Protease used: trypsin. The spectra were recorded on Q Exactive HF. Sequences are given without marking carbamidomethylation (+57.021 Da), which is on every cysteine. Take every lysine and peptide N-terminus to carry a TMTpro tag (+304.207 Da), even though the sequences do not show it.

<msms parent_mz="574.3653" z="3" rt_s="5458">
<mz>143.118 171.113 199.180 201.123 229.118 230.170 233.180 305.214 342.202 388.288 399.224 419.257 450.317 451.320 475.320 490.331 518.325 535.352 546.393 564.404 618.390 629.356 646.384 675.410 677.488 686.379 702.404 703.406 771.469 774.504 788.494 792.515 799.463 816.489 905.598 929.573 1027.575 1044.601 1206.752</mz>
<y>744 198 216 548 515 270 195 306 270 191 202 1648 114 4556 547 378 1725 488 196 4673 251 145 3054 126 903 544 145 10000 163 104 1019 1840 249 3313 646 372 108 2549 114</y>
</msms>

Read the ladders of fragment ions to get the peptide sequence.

Precursor m/z 574.3653 at 3+ works out to 1720.074 Da neutral mass.

Reading the y ions from the C-terminus, with water plus a proton (19.018) as the start:
y1 451.320: +432.302 = K(+304.21)
y2 564.404: +113.084 = L/I
y3 677.488: +113.084 = L/I
y4 792.515: +115.027 = D
y5 905.598: +113.083 = L/I
From the last y ion to the whole peptide (MH+): 815.48 = a stretch of undetermined residues

b series, reading in from the N-terminus, initial value a proton (1.007):
b1 419.257: +418.250 = N with the terminal +304.21
b2 518.325: +99.068 = V
b3 646.384: +128.059 = Q
b4 703.406: +57.022 = G
b5 816.489: +113.083 = L/I
b6 929.573: +113.084 = L/I
b7 1044.601: +115.028 = D
Remainder from the last b ion to MH+ minus water: 658.47 = a stretch of undetermined residues

The peptide assignment is NVQGIIDILK, for which the calculated mass is 1720.074 Da. Note that the steps do not separate L from I.

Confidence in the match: 99%
Ion assignments: y1 (451.320) | y2 (564.404) | y3 (677.488) | y4 (792.515) | y5 (905.598) | b1 (419.257) | b2 (518.325) | b3 (646.384) | b4 (703.406) | b5 (816.489) | b6 (929.573) | b7 (1044.601) | y2-H2O (546.393) | y4-H2O (774.504) | b3-NH3 (629.356) | b4-NH3 (686.379) | b5-NH3 (799.463) | b7-NH3 (1027.575) | a2 (490.331) | a3 (618.390) | a4 (675.410) | a5 (788.494) | internal-GI-CO (143.118) | internal-GI (171.113) | internal-ID-CO (201.123) | internal-ID (229.118) | internal-IID (342.202) | internal-GIID (399.224) | cleaved tag (305.214)